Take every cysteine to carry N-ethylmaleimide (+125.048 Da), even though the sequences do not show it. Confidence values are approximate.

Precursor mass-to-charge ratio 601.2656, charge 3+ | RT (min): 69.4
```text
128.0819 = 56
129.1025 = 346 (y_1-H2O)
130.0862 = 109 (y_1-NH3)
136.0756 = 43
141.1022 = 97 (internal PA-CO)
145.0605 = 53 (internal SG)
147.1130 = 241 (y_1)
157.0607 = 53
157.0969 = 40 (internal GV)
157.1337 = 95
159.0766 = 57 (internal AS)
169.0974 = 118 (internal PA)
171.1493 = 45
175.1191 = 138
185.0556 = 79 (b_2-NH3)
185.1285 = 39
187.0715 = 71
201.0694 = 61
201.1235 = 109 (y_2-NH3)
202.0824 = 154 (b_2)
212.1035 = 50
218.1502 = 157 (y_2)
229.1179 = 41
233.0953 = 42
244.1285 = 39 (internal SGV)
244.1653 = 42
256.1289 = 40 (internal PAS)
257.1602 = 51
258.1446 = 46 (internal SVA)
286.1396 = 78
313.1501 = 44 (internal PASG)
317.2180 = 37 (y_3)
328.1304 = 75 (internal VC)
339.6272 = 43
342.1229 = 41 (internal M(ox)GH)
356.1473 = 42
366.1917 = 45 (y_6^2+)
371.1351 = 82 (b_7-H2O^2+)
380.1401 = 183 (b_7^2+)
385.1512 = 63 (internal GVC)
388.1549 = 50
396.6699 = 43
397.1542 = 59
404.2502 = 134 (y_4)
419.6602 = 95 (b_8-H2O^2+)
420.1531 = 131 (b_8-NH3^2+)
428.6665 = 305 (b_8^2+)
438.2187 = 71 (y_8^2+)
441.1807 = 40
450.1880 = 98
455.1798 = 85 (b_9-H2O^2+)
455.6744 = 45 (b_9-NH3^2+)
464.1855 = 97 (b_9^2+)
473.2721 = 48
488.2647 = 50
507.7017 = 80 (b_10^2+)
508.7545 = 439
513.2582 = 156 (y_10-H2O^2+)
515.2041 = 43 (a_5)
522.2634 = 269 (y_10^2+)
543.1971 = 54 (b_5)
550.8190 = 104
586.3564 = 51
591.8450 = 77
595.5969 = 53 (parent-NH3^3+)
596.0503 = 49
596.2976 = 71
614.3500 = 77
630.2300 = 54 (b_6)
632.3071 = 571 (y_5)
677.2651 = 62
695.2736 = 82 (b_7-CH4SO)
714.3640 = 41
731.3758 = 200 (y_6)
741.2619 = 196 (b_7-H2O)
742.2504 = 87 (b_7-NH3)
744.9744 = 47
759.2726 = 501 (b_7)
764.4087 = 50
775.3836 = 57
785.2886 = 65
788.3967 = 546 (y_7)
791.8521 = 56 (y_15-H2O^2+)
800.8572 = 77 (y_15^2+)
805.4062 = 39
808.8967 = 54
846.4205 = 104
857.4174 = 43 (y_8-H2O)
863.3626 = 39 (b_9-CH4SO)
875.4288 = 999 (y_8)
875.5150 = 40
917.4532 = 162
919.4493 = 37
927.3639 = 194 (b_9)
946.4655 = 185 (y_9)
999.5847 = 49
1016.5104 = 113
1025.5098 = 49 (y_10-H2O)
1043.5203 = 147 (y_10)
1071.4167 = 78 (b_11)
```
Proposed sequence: SNM(ox)GHSEPASGVCSVAK
P(correct): 99%
Modified residues: oxidation on M3
Mass error: -1.2 ppm
Explained intensity: 72%
Neutral mass: 1800.775 Da
Order not shown by the fragments: S1-N2, M3-H5
Likely co-fragmented peptide: DAVAAEEVAAEK/2 at m/z 601.80, with 187.07 is b_2; 286.14 is b_3; 775.38 is y_7; 846.42 is y_8; 917.45 is y_9

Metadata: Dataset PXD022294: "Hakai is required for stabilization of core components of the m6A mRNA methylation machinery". Organism: Drosophila melanogaster. Sample details: strain: S2R+; material: cells; genotype: control knockdown (lacZ dsRNA). Proteolysis was carried out with trypsin. MS/MS on Q Exactive Plus, fragmentation by HCD.